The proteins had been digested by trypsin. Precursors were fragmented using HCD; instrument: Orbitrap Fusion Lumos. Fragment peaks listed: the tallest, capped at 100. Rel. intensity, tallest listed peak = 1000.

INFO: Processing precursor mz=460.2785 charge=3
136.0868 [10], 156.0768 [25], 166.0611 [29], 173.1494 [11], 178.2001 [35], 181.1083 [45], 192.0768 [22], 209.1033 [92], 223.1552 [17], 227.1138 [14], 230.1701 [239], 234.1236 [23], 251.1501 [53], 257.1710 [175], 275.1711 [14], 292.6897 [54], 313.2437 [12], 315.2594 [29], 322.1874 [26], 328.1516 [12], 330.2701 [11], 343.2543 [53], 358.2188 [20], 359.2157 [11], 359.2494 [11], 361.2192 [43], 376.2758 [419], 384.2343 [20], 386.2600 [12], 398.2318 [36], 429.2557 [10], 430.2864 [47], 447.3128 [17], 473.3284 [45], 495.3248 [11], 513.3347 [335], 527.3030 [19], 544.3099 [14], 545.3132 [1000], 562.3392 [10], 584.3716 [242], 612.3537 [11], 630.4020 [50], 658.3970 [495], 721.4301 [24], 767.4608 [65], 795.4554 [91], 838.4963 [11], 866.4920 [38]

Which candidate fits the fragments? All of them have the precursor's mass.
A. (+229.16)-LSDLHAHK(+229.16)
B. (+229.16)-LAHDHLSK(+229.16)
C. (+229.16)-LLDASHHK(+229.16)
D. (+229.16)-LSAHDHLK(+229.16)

Best fit: A

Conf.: 0.99
Ion assignments: 181.1083 (internal HA-CO) | 209.1033 (internal HA) | 223.1552 (internal LH-CO) | 230.1701 (whole tag) | 251.1501 (internal LH) | 257.1710 (y2++) | 292.6897 (y3++) | 315.2594 (a1+) | 322.1874 (internal LHA) | 343.2543 (b1+) | 359.2494 (y1-NH3+) | 361.2192 (y4++) | 376.2758 (y1+) | 398.2318 (b5++) | 430.2864 (b2+) | 495.3248 (y2-H2O+) | 513.3347 (y2+) | 527.3030 (b3-H2O+) | 545.3132 (b3+) | 584.3716 (y3+) | 630.4020 (a4+) | 658.3970 (b4+) | 721.4301 (y4+) | 767.4608 (a5+) | 795.4554 (b5+) | 838.4963 (a6+) | 866.4920 (b6+)